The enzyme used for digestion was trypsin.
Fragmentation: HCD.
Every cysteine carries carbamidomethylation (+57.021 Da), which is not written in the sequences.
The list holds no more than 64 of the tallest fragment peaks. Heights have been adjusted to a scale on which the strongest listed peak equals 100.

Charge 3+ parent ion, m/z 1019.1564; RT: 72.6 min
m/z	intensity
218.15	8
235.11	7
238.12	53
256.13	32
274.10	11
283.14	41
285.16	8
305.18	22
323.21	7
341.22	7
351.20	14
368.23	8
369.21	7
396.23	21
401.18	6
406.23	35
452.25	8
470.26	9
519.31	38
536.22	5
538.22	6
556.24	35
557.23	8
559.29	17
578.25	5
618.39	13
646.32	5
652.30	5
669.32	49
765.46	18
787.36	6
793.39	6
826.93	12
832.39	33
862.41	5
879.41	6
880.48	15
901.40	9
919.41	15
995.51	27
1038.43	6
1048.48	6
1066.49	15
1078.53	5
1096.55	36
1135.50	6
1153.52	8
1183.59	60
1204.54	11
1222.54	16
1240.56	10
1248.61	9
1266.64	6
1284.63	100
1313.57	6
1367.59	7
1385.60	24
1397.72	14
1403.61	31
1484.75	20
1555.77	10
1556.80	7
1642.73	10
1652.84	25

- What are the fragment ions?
  218.15: y2 +AK, 305.18: y3 +S, 406.23: y4 +T, 519.31: y5 +L, 618.39: y6 +V, 765.46: y7 +F, 880.48: y8 +D, 995.51: y9 +D, 1096.55: y10 +T, 1183.59: y11 +S, 1284.63: y12 +T, 1397.72: y13 +I, 1484.75: y14 +S, 1652.84: y16 +PA, 826.93: y16(2+), 274.10: b3 +TGD, 556.24: b6 +PGQ, 669.32: b7 +I, 832.39: b8 +Y, 919.41: b9 +S, 1066.49: b10 +F, 1153.52: b11 +S, 1403.61: b13 +SY, 538.22: b6-H2O, 652.30: b7-NH3, 901.40: b9-H2O, 1048.48: b10-H2O, 1135.50: b11-H2O, 1222.54: b12-H2O, 1385.60: b13-H2O, 235.11: int(SF), 238.12: int(PAS-H2O), 256.13: int(PAS), 283.14: int(PGQ), 369.21: int(PASI), 396.23: int(PGQI), 470.26: int(PASIT), 559.29: int(PGQIY), 646.32: int(PGQIYS)

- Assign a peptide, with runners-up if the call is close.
  TGDPGQIYSFSSYPASITSTDDFVLTSAK (99%)

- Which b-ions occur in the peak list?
  b3, b6, b7, b8, b9, b10, b11 and b13.